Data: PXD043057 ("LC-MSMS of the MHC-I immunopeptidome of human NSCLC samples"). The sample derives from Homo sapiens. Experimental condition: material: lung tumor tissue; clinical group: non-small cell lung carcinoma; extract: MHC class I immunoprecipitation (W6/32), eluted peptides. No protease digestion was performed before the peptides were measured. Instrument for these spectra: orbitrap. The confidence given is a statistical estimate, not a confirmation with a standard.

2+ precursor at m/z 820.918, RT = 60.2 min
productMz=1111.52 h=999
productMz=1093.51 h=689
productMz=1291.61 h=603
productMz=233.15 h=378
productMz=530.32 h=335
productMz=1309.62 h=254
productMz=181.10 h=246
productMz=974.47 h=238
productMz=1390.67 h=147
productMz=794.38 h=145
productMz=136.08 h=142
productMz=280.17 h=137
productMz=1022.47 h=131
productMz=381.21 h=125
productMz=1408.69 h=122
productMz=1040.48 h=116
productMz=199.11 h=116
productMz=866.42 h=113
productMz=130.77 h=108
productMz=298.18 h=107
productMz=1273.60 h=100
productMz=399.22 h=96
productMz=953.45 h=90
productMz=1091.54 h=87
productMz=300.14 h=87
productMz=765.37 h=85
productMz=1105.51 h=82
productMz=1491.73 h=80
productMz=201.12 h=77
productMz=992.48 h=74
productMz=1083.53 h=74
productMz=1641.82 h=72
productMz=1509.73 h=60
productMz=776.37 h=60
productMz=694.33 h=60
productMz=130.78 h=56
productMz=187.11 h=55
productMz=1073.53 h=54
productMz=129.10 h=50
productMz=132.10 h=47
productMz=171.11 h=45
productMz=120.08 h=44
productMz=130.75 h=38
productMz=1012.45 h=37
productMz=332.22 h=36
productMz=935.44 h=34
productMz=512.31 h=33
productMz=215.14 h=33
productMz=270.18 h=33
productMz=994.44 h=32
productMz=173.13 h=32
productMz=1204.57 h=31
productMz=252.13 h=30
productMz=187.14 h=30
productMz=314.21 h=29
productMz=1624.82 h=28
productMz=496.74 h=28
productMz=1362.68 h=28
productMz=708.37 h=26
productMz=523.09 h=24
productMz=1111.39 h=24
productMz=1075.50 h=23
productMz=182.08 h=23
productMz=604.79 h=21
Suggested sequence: VSMPAAHATSSAPTVTL
Posterior probability: 0.99
Elemental formula: C70H117N19O24S
Bond coverage: 11 of 16
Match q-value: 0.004
Protein match: Cyclic AMP-responsive element-binding protein 1 (CREB1, P16220)
Protein positions: 39-55
Precursor neutral mass: 1639.821 Da
Order not fixed by the main ion series: V1-S2, M3-H7
Fragment assignments: 132.10: y1+; 233.15: y2+; 332.22: y3+; 530.32: y5+; 187.11: b2+; 694.33: b7+; 765.37: b8+; 866.42: b9+; 953.45: b10+; 1040.48: b11+; 1111.52: b12+; 604.79: b13++; 1309.62: b14+; 1408.69: b15+; 1509.73: b16+; 215.14: y2-H2O+; 314.21: y3-H2O+; 512.31: y5-H2O+; 300.14: b3-H2O+; 935.44: b10-H2O+; 1022.47: b11-H2O+; 1093.51: b12-H2O+; 1291.61: b14-H2O+; 1390.67: b15-H2O+; 1491.73: b16-H2O+; 1083.53: a12+; 171.11: int PT-CO; 173.13: int TV-CO; 181.10: int PT-H2O; 199.11: int PT; 201.12: int TV; 280.17: int PTV-H2O; 298.18: int PTV; 399.22: int PTVT